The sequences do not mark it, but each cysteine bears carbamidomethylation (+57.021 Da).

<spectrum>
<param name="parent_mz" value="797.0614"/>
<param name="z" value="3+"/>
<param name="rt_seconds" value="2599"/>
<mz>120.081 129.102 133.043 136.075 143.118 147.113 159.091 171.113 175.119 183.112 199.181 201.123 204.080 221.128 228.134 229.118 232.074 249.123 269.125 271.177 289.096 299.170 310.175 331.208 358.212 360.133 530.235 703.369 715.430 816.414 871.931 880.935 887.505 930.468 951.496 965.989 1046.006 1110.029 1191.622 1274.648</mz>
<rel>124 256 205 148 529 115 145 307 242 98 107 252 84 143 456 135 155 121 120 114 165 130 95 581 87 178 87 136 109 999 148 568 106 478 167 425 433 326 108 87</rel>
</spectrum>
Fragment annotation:
y1	175.12
y3	331.21
y6²⁺	358.21
y12²⁺	703.37
y14²⁺	816.41
y15²⁺	880.94
y16²⁺	930.47
y17²⁺	965.99
y18²⁺	1046.01
y20²⁺	1110.03
b2	171.11
b3	228.13
b4	299.17
b6	530.24
y15-H2O²⁺	871.93
a2	143.12
a4	271.18
internal VE-CO	201.12
internal AC-CO	204.08
internal VE	229.12
internal AC	232.07
internal GAC	289.10
internal GACA	360.13
Imm-C(cam)	133.04
Putative peptide: AVGACAVEPESMMIIDRLDGVR
Estimated confidence: very high
Molecular formula: C99H169N29O33S3; Mass error: +1.0 ppm; Explained intensity: 78%; Cleavages seen: 11 of 21; From protein: Outer dynein arm-docking complex subunit 2 (ODAD2, Q5T2S8); Measured neutral mass: 2388.162 Da; Order not fixed by the main ion series: A1-V2, P9-E10, S11-D16, R17-D19, G20-V21

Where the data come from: Species: Homo sapiens. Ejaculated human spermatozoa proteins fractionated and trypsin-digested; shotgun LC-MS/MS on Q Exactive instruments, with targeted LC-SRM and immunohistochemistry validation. Experimental condition: material: ejaculated spermatozoa. The peptides result from digestion with trypsin. Fragmentation = HCD.